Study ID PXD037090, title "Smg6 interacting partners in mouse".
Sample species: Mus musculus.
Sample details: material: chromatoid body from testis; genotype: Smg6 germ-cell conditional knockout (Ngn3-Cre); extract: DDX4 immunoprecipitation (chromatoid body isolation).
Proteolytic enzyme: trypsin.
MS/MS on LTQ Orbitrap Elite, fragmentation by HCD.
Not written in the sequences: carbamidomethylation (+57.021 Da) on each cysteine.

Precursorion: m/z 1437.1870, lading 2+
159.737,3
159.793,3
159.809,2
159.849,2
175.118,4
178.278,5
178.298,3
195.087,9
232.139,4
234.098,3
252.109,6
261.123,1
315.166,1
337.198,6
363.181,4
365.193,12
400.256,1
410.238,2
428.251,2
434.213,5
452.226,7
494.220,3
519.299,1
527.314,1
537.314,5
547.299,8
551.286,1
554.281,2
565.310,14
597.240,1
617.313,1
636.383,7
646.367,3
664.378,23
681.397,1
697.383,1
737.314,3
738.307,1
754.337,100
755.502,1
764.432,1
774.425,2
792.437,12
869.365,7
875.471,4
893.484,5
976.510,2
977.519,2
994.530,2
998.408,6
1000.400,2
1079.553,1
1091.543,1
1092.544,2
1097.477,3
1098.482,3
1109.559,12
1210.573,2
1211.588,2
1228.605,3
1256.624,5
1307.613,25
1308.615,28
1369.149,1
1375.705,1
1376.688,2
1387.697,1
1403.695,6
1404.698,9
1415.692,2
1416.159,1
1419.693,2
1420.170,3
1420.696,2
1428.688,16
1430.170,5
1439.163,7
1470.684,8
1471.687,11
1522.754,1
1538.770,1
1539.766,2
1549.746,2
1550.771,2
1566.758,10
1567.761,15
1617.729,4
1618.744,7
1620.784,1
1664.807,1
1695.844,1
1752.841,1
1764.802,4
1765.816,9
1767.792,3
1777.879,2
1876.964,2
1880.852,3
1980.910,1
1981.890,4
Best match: HGGLSLVQTTDFFYPLVEDPYMMGR (0.99)
Molecular formula: C131H193N31O38S2
Theoretical neutral mass: 2872.3564 Da
Share of listed intensity explained: 75%
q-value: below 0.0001
Source protein: Selenide, water dikinase 2 (Sephs2, P97364)
Protein positions: 131-155
Taxon: Mus musculus
Observed mass: 2872.359 Da
Residues whose order the peaks leave open: H1-G2, P15-L16, P20-Y21
Assignments: y1 = 175.12 | y2 = 232.14 | y3 = 363.18 | y4 = 494.22 | y6 = 754.34 | y7 = 869.37 | y8 = 998.41 | y9 = 1097.48 | y11 = 1307.61 | y12 = 1470.68 | y14 = 1764.80 | b2 = 195.09 | b3 = 252.11 | b4 = 365.19 | b5 = 452.23 | b6 = 565.31 | b7 = 664.38 | b8 = 792.44 | b9 = 893.48 | b10 = 994.53 | b11 = 1109.56 | b12 = 1256.62 | b13 = 1403.70 | b14 = 1566.76 | y6-NH3 = 737.31 | b3-H2O = 234.10 | b5-H2O = 434.21 | b6-H2O = 547.30 | b7-H2O = 646.37 | b8-H2O = 774.43 | b9-H2O = 875.47 | b11-H2O = 1091.54 | a4 = 337.20 | a6 = 537.31 | a7 = 636.38 | a13 = 1375.71 | a14 = 1538.77 | int(YP) = 261.12 | int(GGLS) = 315.17 | int(SLVQ) = 428.25 | int(PLVED) = 554.28 | y9 isotope = 1098.48 | y11 isotope = 1308.62 | b13 isotope = 1404.70 | y12 isotope = 1471.69 | a14 isotope = 1539.77 | b14 isotope = 1567.76